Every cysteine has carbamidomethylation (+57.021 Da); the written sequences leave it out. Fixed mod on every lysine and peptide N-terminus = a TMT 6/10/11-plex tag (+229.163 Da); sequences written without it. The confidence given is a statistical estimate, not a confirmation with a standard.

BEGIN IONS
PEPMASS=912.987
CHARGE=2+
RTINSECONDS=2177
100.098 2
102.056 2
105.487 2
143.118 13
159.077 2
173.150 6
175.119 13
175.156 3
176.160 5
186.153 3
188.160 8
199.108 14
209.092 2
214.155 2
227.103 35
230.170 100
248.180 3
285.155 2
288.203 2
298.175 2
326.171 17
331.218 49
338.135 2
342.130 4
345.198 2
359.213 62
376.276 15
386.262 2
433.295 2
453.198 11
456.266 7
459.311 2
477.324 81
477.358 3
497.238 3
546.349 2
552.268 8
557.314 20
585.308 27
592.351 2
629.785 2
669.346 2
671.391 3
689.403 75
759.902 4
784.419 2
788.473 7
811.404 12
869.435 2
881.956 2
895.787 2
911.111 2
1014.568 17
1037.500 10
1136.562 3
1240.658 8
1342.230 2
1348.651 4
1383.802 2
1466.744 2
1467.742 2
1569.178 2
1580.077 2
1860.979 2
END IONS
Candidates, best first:
1) EPEPEPEVPDTK	very strong
PTMs: only the fixed ones
Elemental formula: C75[13C]8H131N15[15N]2O28
Theoretical neutral mass: 1823.9559 Da
Explained intensity: 83%
Bond coverage: 9 of 11
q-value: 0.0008
Taxon: Mus musculus
Observed mass: 1823.959 Da
Fragment assignments: immonium E at 102.056, internal PE-CO at 199.108, internal PE-H2O at 209.092, internal PE at 227.103, tag ion at 230.170, internal PEV at 326.171, a1 at 331.218, b1 at 359.213, y1 at 376.276, internal PEPE at 453.198, b2 at 456.266, y2-H2O at 459.311, y2 at 477.324, internal PEPEV at 552.268, a3 at 557.314, b3 at 585.308, y3 at 592.351, y4-H2O at 671.391, y4 at 689.403, y5 at 788.473, b5 at 811.404, y7 at 1014.568, b7 at 1037.500, b8 at 1136.562, y9 at 1240.658, b10 at 1348.651

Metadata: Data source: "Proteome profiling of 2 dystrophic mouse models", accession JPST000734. The sample derives from Mus musculus. The sample: strain: C57BL/6 background; material: tibialis anterior muscle; health: mixed: healthy and Duchenne muscular dystrophy models; multiplexed genotypes: wild type, mdx, mdx52 (3 mice each); fraction: IEF fraction 13. Proteolysis: trypsin. Instrument: Q Exactive, HCD.